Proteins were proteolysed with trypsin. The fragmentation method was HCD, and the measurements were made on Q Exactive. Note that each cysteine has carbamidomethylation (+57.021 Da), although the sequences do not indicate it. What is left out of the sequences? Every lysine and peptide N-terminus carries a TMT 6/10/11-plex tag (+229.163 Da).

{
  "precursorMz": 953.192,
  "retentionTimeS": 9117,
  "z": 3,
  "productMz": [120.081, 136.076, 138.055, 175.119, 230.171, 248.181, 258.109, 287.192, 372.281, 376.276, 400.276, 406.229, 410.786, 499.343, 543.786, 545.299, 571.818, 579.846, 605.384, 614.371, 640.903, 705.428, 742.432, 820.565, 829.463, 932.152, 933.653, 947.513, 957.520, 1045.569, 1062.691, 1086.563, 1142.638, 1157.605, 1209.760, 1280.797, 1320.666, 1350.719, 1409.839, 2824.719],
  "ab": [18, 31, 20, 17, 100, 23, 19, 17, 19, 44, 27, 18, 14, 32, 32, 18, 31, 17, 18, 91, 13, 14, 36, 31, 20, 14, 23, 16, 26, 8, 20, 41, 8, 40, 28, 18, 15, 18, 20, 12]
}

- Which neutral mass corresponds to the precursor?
  A neutral mass of 2856.554 Da follows from (m/z − 1.00728) × 3.

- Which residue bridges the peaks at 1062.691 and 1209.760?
  The gap equals 147.069 and corresponds to phenylalanine (F), which has a residue mass of 147.068.

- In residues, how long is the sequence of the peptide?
  19 residues.

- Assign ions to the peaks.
  * 376.276 = y1
* 820.565 = y3
* 410.786 = y3++
* 933.653 = y4
* 1062.691 = y5
* 1209.760 = y6
* 605.384 = y6++
* 1280.797 = y7
* 640.903 = y7++
* 1409.839 = y8
* 705.428 = y8++
* 287.192 = b1
* 400.276 = b2
* 499.343 = b3
* 614.371 = b4
* 742.432 = b5
* 829.463 = b6
* 957.520 = b7
* 1086.563 = b8
* 1157.605 = b9
* 1320.666 = b10
* 372.281 = a2
* 947.513 = p-NH3+++
* 258.109 = internal-QQ[Deamidated]
* 120.081 = imm(F)
* 136.076 = imm(Y)
* 230.171 = cleaved tag

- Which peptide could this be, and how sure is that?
    GIVDQSQQ[Deamidated]AYQEAFEISKK (high)

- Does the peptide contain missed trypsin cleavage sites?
  1; cleavage was missed after K18.

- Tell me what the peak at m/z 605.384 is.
  The ion at m/z 605.384 is y6++, corresponding to the last 6 residues (FEISKK), charge 2+.

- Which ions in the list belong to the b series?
  b1, b2, b3, b4, b5, b6, b7, b8, b9 and b10.